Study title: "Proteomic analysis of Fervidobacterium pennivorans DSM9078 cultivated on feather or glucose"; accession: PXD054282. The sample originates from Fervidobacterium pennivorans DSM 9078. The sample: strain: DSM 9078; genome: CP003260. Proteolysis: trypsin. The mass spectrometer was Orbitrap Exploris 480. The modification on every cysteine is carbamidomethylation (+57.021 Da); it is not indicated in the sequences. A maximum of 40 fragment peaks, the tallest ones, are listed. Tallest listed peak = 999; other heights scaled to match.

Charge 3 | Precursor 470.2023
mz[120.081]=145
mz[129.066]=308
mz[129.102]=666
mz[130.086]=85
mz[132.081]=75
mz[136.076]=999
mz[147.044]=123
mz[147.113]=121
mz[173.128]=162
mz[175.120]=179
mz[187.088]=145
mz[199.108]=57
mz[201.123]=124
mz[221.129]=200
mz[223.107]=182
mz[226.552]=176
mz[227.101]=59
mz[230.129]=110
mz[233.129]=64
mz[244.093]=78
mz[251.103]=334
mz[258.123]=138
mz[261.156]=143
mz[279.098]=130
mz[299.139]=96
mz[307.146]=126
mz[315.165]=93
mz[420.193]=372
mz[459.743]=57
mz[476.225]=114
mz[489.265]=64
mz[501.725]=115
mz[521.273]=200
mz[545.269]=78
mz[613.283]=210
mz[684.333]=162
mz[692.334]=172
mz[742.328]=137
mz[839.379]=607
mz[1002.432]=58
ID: GADYYPEHWDR
Estimated probability: 99%
Mods: none
Theoretical neutral mass: 1407.5844 Da
Precursor mass error: +0.5 ppm
Source protein: Beta-galactosidase (Ferpe_0848, H9UBS1)
Observed mass: 1407.585 Da
Termini: one end was not made by the enzyme
Order taken from the database: G1-A2, W9-D10
Peak identities: 129.066: b2; 136.076: Imm-Y; 175.120: y1; 199.108: int PE-CO; 227.101: int PE; 244.093: b3; 251.103: int DY-CO; 279.098: int DY; 307.146: y4 2+; 420.193: y6 2+; 476.225: y3; 501.725: y7 2+; 613.283: y4; 742.328: y5; 839.379: y6